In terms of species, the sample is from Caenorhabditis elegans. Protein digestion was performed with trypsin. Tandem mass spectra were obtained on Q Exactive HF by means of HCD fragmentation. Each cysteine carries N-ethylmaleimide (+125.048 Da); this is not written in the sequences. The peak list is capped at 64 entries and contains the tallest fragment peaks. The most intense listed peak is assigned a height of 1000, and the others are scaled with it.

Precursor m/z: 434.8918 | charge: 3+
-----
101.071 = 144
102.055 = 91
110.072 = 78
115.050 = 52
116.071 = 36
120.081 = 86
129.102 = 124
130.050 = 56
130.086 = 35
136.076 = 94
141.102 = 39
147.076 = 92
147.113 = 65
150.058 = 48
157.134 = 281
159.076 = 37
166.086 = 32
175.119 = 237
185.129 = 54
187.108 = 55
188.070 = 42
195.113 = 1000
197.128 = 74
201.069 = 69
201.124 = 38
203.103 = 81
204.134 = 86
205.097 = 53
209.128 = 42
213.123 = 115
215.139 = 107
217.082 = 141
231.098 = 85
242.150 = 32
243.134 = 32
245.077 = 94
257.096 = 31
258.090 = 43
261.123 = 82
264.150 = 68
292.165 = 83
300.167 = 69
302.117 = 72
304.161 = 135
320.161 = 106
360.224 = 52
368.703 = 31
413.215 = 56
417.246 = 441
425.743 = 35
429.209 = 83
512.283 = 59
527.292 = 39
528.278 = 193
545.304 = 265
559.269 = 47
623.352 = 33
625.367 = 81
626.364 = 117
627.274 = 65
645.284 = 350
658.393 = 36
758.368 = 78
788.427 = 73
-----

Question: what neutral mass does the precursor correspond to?
M = (m/z − 1.00728) × 3 = 1301.654 Da.

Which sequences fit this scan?
1) K[GG]GETDLQLER [0.99]

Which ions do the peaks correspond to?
{"175.119": "y1", "304.161": "y2", "417.246": "y3", "209.128": "y3++", "545.304": "y4", "658.393": "y5", "300.167": "b2", "429.209": "b3", "645.284": "b5", "758.368": "b6", "527.292": "y4-H2O", "528.278": "y4-NH3", "264.150": "y4-H2O++", "627.274": "b5-H2O", "101.071": "imm Q", "102.055": "imm E"}

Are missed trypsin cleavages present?
There are none.

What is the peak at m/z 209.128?
The ion y3++ accounts for m/z 209.128: the last 3 residues (LER), charge 2+.